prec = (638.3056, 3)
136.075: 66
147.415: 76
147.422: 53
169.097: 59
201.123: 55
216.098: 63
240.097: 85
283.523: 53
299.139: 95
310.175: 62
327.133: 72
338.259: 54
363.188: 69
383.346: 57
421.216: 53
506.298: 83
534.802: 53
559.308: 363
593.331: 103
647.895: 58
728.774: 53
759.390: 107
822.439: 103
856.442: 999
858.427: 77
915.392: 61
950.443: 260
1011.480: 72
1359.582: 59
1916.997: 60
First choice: EVKEEPSEEPAEPVSEK
Reliability: 0.90
Competing matches: nothing close
Mods: none; Formula: C81H129N19O34; Calculated monoisotopic mass: 1911.8949 Da; Share of listed intensity explained: 47%; Protein: Nucleolar protein 58 (LOC113501219, A0A7E5WD37); Organism: Trichoplusia ni; Order not shown by the fragments: E1-E9, A11-E12, P13-V14, S15-K17
Explained peaks:
169.097 → internal-PA
201.123 → a2
363.188 → y3
559.308 → y5
759.390 → y7
856.442 → y8

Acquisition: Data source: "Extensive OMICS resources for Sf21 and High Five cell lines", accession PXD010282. Species listed for the study: Spodoptera frugiperda and Trichoplusia ni. Experimental condition: strain: High Five; material: cells; extract: tryptic peptides, high pH reversed-phase prefractionated; method: MaxQuant Andromeda peak list, HCD FTMS. Digested with trypsin. Where isotope peaks gave a fragment's charge, it was converted to its singly charged m/z.